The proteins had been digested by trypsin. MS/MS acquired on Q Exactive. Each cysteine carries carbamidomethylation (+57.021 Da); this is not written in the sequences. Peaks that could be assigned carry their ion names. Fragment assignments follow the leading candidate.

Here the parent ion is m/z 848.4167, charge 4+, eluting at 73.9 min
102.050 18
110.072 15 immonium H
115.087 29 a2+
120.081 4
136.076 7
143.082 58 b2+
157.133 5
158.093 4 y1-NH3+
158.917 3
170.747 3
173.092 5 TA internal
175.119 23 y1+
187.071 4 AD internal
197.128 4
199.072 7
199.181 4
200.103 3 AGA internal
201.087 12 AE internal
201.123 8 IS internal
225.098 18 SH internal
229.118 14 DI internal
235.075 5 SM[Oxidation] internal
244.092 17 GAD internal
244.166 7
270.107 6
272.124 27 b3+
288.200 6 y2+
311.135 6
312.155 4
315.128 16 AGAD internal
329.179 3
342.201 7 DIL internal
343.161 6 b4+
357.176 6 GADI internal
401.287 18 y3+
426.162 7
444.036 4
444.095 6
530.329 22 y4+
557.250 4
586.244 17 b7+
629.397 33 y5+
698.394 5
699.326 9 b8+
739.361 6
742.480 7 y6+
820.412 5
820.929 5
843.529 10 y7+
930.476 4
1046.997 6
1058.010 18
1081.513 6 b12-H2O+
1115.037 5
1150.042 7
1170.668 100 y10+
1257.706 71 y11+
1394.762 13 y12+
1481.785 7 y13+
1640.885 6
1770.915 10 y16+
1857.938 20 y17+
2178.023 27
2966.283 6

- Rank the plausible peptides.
  AAEAGADILDTAISSM[Oxidation]SMGTSHSPTETIVEILR
Probability: 90%
Not ruled out: AAEAGADILDTAISSMSM[Oxidation]GTSHSPTETIVEILR (10%)